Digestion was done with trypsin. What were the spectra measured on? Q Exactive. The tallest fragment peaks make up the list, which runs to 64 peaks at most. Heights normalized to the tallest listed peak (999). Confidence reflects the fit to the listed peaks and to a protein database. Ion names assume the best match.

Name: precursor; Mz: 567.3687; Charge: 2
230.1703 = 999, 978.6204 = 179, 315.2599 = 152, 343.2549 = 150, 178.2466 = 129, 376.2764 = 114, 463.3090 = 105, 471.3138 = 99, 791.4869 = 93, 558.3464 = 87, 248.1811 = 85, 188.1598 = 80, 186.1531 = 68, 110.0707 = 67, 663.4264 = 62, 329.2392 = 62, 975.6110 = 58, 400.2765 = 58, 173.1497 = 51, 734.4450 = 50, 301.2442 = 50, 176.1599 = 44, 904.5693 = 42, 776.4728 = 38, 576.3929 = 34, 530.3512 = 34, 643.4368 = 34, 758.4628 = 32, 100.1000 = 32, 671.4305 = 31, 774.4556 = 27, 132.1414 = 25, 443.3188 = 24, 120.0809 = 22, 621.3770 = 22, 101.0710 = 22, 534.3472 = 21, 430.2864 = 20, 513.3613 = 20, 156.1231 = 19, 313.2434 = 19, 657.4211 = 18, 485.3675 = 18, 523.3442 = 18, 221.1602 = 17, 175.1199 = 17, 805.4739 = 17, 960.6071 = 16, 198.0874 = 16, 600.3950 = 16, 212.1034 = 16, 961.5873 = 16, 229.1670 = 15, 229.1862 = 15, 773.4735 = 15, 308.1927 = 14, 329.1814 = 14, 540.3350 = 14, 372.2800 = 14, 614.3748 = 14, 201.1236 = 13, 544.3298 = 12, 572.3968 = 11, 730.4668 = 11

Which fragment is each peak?
- tag ion, 230.17
- a1, 315.26
- b1, 343.25
- a2, 372.28
- y1, 376.28
- b2, 400.28
- a3, 485.37
- b3, 513.36
- y3, 534.35
- a4, 572.40
- b4, 600.40
- y4, 621.38
- b5, 657.42
- a6, 730.47
- b6, 758.46
- y6-H2O, 773.47
- y6-NH3, 774.46
- y6, 791.49

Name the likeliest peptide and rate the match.
(+229.16)-LGLSGTK(+229.16)
ID confidence: 0.95

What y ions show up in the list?
y1, y3, y4 and y6.

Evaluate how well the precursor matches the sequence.
Error in ppm: +0.6 (calculated m/z 567.3684).

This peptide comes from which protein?
Xanthine dehydrogenase/oxidase (XDH, P47989), residues 34 to 40.

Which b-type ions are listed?
b1, b2, b3, b4, b5 and b6.